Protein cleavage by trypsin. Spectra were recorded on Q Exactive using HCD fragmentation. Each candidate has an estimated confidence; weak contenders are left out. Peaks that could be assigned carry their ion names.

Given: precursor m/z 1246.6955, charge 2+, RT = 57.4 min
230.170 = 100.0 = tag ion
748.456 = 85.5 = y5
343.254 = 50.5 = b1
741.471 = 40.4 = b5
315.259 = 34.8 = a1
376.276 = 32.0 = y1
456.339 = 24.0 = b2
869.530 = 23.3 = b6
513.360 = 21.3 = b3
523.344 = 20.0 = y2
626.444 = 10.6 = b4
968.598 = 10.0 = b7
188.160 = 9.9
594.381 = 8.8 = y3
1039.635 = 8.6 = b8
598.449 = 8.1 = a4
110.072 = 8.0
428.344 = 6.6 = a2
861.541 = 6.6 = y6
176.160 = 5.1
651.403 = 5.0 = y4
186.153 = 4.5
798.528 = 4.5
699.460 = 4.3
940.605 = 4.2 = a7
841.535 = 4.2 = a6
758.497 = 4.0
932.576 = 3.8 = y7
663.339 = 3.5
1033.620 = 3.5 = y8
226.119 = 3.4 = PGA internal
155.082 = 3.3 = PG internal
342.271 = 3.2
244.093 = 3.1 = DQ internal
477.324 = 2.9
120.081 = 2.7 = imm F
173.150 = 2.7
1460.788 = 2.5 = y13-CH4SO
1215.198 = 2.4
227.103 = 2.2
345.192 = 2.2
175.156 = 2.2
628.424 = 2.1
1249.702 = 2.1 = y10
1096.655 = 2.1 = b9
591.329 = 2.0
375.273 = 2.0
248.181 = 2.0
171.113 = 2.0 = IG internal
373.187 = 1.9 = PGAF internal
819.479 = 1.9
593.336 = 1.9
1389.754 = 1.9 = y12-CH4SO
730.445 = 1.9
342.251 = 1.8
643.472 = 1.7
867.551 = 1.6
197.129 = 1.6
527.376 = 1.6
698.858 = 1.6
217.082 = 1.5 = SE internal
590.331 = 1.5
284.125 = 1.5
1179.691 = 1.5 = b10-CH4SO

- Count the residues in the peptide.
  The peptide is 20 residues long.

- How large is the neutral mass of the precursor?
  Mass (neutral) 2491.376 Da, computed as (m/z − 1.00728) × 2.

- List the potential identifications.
  1. [+229.1629]-IIGLDQVAGM[+15.9949]SETALPGAFK[+229.1629], high

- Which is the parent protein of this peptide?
  Myosin-9 (Myh9, Q8VDD5), residues 618 to 637.

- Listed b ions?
  b1, b2, b3, b4, b5, b6, b7, b8 and b9.